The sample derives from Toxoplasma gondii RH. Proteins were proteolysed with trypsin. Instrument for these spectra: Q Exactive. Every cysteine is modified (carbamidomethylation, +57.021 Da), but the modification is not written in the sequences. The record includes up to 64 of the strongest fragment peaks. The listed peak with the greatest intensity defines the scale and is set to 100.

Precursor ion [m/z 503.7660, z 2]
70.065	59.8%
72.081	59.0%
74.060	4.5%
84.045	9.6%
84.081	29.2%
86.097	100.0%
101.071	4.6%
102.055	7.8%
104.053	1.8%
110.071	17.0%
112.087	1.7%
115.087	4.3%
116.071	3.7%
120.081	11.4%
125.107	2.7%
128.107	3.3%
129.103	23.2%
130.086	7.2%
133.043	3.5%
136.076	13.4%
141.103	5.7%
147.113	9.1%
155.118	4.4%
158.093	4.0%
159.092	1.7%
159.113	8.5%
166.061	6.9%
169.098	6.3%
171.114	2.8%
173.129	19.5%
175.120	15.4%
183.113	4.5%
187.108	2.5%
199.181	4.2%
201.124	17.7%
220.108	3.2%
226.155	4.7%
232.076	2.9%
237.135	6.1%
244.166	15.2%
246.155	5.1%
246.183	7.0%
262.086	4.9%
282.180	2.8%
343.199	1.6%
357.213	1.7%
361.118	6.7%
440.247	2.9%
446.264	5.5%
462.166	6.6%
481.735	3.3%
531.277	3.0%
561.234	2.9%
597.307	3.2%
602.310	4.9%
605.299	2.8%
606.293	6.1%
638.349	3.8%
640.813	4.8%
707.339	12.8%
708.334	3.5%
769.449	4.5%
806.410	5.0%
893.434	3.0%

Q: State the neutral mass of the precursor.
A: It comes to 1005.517 Da, via (m/z − 1.00728) × 2.

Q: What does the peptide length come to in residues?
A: Length: 9 residues.

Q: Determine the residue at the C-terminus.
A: K, lysine.

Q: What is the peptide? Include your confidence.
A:
1. LSVTCAEVK	99%

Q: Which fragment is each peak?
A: y1 +K 147.11; y2 +V 246.18; y4 +AE 446.26; y5 +C 606.29; y6 +T 707.34; y7 +V 806.41; y8 +S 893.43; b2 +LS 201.12; y1-H2O 129.10; y1-NH3 130.09; y3-H2O 357.21; b2-H2O 183.11; b3-H2O 282.18; a2 173.13; internal SV-CO 159.11; internal SV-H2O 169.10; internal SV 187.11; internal CA 232.08; internal TC 262.09; internal CAE 361.12; internal TCAE 462.17; Imm-V 72.08; Imm-T 74.06; Imm-E-H2O 84.05; Imm-K-NH3 84.08; Imm-L/I 86.10; Imm-E 102.06; Imm-C(cam) 133.04

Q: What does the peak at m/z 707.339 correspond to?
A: m/z 707.339 is assigned as y6, that is, the last 6 residues (TCAEVK), charge 1+.

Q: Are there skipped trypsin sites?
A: None.

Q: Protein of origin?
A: valine--tRNA ligase (BN1205_056570, A0A0F7UQB9), residues 910 to 918; the same sequence is also encoded elsewhere (other genes: 1).

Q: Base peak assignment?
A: The ion at m/z 86.097 is Imm-L/I, corresponding to the immonium ion of leucine or isoleucine.